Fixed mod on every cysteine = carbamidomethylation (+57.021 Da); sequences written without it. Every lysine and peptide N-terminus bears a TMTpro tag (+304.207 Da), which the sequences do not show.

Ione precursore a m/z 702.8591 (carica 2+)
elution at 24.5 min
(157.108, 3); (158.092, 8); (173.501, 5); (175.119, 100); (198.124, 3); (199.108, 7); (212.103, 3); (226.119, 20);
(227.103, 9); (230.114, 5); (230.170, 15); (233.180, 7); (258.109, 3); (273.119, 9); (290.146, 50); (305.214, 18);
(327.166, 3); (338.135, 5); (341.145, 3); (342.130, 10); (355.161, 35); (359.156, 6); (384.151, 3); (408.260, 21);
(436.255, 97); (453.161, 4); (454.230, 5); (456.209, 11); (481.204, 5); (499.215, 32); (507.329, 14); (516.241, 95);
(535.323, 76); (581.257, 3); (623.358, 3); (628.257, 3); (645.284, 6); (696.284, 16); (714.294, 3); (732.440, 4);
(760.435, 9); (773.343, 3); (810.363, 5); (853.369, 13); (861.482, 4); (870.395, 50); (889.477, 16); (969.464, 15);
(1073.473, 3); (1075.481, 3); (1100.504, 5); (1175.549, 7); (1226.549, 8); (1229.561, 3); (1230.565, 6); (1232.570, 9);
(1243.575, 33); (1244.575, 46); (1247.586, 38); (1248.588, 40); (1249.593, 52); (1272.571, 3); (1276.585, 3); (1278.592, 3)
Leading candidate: MVPQEPEDR [very high]
Elemental formula: C53[13C]7H98N14[15N]2O20S | Monoisotopic mass: 1403.7040 Da | Matched intensity: 69% | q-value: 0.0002 | From protein: Calcium/calmodulin-dependent protein kinase type IV (Camk4, P13234) | Location: 417-425 | Protein's organism: Rattus norvegicus | Measured neutral mass: 1403.704 Da | Residues whose order the peaks leave open: P6-E7
Annotated peaks:
157.108,y1-H2O
158.092,y1-NH3
175.119,y1
198.124,internal PQ-CO
199.108,internal EP-CO
226.119,internal PQ
227.103,internal EP
230.114,internal QE-CO
258.109,internal QE
273.119,y2-NH3
290.146,y2
305.214,whole tag
342.130,internal PED
355.161,internal PQE
408.260,a1
436.255,b1
454.230,internal VPQE
499.215,y4-NH3
507.329,a2
516.241,y4
535.323,b2
581.257,internal PQEPE
628.257,y5-NH3
645.284,y5
696.284,internal PQEPED
732.440,a4
760.435,b4
773.343,y6
853.369,y7-NH3
861.482,a5
870.395,y7
889.477,b5
969.464,y8

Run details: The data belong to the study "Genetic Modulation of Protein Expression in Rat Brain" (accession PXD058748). This sample is of Rattus norvegicus origin. Sample details: material: whole brain. The digest was prepared with trypsin. Instrument and fragmentation method: Orbitrap Fusion, HCD.